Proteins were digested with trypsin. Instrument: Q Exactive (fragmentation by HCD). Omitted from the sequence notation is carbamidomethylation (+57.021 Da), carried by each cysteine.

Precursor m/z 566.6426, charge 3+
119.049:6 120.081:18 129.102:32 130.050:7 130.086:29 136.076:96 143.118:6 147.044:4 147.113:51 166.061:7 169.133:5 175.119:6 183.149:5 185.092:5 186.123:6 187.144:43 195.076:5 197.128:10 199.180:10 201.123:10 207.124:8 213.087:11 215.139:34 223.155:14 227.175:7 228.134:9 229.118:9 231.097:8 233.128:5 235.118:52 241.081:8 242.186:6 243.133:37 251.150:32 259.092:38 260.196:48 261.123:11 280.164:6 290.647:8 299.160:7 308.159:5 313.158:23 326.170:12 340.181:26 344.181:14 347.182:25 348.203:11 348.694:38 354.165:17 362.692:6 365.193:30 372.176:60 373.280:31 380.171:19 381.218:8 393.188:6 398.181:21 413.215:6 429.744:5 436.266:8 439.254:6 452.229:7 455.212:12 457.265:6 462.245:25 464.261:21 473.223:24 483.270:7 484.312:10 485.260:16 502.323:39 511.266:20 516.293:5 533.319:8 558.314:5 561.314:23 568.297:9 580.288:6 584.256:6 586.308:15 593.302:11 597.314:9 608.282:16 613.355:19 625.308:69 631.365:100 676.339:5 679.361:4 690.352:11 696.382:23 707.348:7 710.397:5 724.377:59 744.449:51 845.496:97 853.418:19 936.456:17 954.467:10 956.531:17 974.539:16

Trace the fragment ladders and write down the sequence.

Precursor: m/z 566.6426; charge: 3+; neutral mass: 1696.906 Da.

y ladder as read from the C-terminus, with water plus a proton (19.018) as the base:
y1 147.113: +128.095 = K
y2 260.196: +113.083 = L/I
y3 373.280: +113.084 = L/I
y4 502.323: +129.043 = E
y5 631.365: +129.042 = E
y6 744.449: +113.084 = L/I
y7 845.496: +101.047 = T
y8 974.539: +129.043 = possibly E
The gap from the last y ion to the whole peptide (MH+) is 723.37, which corresponds to a stretch of undetermined residues

b ions read from the N-terminal end; the starting point is a proton (1.007):
b2 261.123: +260.116 = maybe L/I + M(+15.99), or P + Y; order not shown
b3 398.181: +137.058 = H
b4 511.266: +113.085 = L/I
b5 625.308: +114.042 = N
b6 724.377: +99.069 = V
b7 853.418: +129.041 = possibly E
b8 954.467: +101.049 = T

Reading, N- to C-terminus: <260.116>HLNV<129.041>TLEELLK (unresolved stretches are given as masses). Mass does not tell L from I, so L stands for either.

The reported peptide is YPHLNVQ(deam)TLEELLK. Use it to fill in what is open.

YP weighs 260.116, for the gap of 260.116.
Q(deam) weighs 129.043, for the gap of 129.041.
Calculated mass 1696.904 Da; observed 1696.906 Da.

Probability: 0.99
Fragment assignments: y5 at 631.365, y7 at 845.496, Y immonium at 136.076, b5 at 625.308, internal LEE at 372.176, b6 at 724.377, internal PH at 235.118, y1 at 147.113, y6 at 744.449, y2 at 260.196, y3^2+ at 187.144, y4 at 502.323, internal EE at 259.092, internal LE at 243.133, internal TL at 215.139, y1-H2O at 129.102, internal HL at 251.150, y3 at 373.280, internal HLN at 365.193, y1-NH3 at 130.086, internal PHLN at 462.245, internal Q(deam)TLE at 473.223, b5^2+ at 313.158, a6 at 696.382, internal PHLNV at 561.314, internal HLNV at 464.261, b3 at 398.181, b4 at 511.266, b3-H2O at 380.171, y5-H2O at 613.355, b7 at 853.418, b8-H2O at 936.456, internal LEE-H2O at 354.165, y8-H2O at 956.531, internal LEEL at 485.260, y8 at 974.539, b5-NH3 at 608.282, internal HL-CO at 223.155, internal Q(deam)TL at 344.181, internal Q(deam)TL-H2O at 326.170, internal PHL at 348.203, internal PHLNVQ(deam) at 690.352, internal Q(deam)T-H2O at 213.087, b2 at 261.123, b8 at 954.467, y4-H2O at 484.312, internal TL-H2O at 197.128, internal VQ(deam)-CO at 201.123, internal LL-CO at 199.180, internal VQ(deam) at 229.118, a5 at 597.314, internal LN at 228.134, internal Q(deam)T at 231.097, internal EE-H2O at 241.081, internal PH-CO at 207.124, b6-NH3 at 707.348, a4 at 483.270, internal LL at 227.175, y2-H2O at 242.186, b6^2+ at 362.692, a2 at 233.128, y12-H2O^2+ at 710.397